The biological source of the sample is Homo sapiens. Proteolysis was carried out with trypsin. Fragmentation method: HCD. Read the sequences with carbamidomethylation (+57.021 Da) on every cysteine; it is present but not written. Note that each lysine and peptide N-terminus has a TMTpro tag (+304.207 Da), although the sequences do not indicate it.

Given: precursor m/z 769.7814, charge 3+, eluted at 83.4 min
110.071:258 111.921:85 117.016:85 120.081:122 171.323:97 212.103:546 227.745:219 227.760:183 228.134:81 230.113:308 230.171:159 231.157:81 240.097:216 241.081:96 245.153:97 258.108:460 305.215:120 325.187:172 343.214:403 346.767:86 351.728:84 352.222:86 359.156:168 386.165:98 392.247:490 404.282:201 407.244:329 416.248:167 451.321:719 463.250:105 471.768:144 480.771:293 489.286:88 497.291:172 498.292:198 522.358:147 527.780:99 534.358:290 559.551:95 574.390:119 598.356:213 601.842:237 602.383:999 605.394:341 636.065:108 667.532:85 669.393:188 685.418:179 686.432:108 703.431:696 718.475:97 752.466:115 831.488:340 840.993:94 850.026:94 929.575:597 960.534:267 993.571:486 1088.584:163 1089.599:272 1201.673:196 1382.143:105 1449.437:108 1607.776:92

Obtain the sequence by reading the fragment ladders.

A precursor at m/z 769.7814 with charge 3+ means a neutral mass of 2306.322 Da.

y series, C-terminal end first, starting from the mass of water plus a proton (19.018):
y1 451.321: +432.303 = K(+304.21)
y2 598.356: +147.035 = M(+15.99)
y3 669.393: +71.037 = A
y(n) 993.571: +324.178 = unidentified residues
MH+ - last y ion: 1313.76 = unidentified residues

b-ion ladder, read starting at the N-terminus, from a single proton (1.007):
b1 392.247: +391.240 = S with the terminal +304.21
b3 602.383: +210.136 = possibly L/I + P
b4 703.431: +101.048 = T
b5 831.488: +128.057 = Q
b6 960.534: +129.046 = E
b7 1088.584: +128.050 = Q
b8 1201.673: +113.089 = L/I

Given the precursor mass, the b ion at 1201.673 and the y ion at 993.571 break bonds that are 113.09 apart: L/I

That gives S[gap 210.136]TQEQLL[gap 324.178]AM[Oxidation]K; these steps do not settle the rest. I and L are not distinguished.

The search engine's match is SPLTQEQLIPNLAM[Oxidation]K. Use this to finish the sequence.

The gap of 210.136 is PL, calculated 210.137.
The gap of 324.178 is PNL, calculated 324.180.
Peptide mass: 2306.316 Da (calculated).

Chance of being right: 0.99
Peaks accounted for: b_3 602.383, y_1 451.321, b_4 703.431, y_6-CH4SO 929.575, b_1 392.247, y_6 993.571, y_3-CH4SO 605.394, b_5 831.488, y_2-CH4SO 534.358, b_6 960.534, y_2 598.356, b_8 1201.673, y_3 669.393, b_4-H2O 685.418, y_6²⁺ 497.291, internal IPN 325.187, internal TQE 359.156, b_7 1088.584, cleaved tag 305.215, a_3 574.390, internal QEQ 386.165, y_4-CH4SO 718.475